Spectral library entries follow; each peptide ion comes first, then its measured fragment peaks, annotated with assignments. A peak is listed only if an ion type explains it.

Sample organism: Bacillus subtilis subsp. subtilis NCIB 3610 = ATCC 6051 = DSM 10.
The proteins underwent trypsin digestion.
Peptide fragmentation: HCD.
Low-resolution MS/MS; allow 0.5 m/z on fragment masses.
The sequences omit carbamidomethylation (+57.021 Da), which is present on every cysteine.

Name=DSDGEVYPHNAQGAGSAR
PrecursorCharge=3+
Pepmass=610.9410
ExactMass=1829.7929
(203.08 15.58) (b2)
(302.13 20.47) (b6 2+)
(318.02 6.98) (b3)
(375.05 7.31) (b4)
(390.22 6.03) (y4)
(461.25 4.52) (y5)
(484.81 55.16) (y10 2+)
(504.03 9.45) (b5)
(518.21 19.60) (y6)
(533.38 100.00) (y11 2+)
(593.33 8.24) (b11 2+)
(614.95 30.62) (y12 2+)
(646.21 12.38) (y7)
(664.52 15.20) (y13 2+)
(717.31 18.39) (y8)
(718.32 4.77) (y8 M+1)
(729.03 4.65) (y14 2+)
(757.55 16.88) (y15 2+)
(815.03 19.34) (y16 2+)
(831.33 26.49) (y9)
(832.40 9.35) (y9 M+1)
(968.47 8.88) (y10)
(1065.43 30.97) (y11)
(1066.46 13.44) (y11 M+1)
Confidence: 99%

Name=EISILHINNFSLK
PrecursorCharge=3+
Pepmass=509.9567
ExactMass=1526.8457
(215.20 48.59) (a2)
(260.23 12.36) (y2)
(312.16 11.68) (b3-H2O)
(347.10 12.09) (y3 or b6 2+)
(486.95 54.28) (y8 2+)
(543.48 83.66) (y9 2+)
(643.46 100.00) (y11 2+)
(722.28 18.33) (y6)
(835.34 30.48) (y7)
(836.39 14.11) (y7 M+1)
(972.38 15.40) (y8)
Confidence: 99%